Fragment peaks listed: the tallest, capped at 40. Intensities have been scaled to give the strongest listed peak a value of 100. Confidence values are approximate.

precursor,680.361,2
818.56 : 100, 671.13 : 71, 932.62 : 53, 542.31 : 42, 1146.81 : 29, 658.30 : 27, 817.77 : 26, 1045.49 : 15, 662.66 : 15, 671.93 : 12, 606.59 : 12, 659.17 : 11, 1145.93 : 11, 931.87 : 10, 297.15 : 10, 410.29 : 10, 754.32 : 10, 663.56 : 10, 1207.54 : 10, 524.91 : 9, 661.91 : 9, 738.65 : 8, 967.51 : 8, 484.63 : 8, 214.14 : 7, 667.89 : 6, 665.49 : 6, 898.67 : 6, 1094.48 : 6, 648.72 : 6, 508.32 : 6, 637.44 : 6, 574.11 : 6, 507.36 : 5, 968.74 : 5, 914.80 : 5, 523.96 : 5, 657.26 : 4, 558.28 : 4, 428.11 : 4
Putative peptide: NVTLNPDPNEIK(+6) [99%]
Modified residues: a heavy SILAC label on K12
Theoretical neutral mass: 1358.7137 Da
Protein match: Isopentenyl-diphosphate Delta-isomerase 1 (Idi1, P58044)
Neutral mass: 1358.707 Da
Residues whose order the peaks leave open: N1-V2, P6-D7, P8-E10
Annotated peaks: y5 606.59 | y7 818.56 | y8 932.62 | y9 1045.49 | y10 1146.81 | y10 2+ 574.11 | b2 214.14 | b4 428.11 | b5 542.31 | b7 754.32 | b10 1094.48 | b11 1207.54 | b3-H2O 297.15 | b4-H2O 410.29 | prec-H2O 2+ 671.13

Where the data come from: Source species: Mus musculus. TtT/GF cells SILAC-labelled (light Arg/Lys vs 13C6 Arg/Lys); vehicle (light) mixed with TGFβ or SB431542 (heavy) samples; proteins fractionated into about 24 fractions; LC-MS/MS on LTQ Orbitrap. Experimental condition: strain: TtT/GF; material: cultured cells; silac mix: vehicle (light) and TGFβ (heavy); fraction: fraction 3. The proteins were cleaved with trypsin. The data come from LTQ Orbitrap. Expect fragment mass errors of up to 0.5 m/z.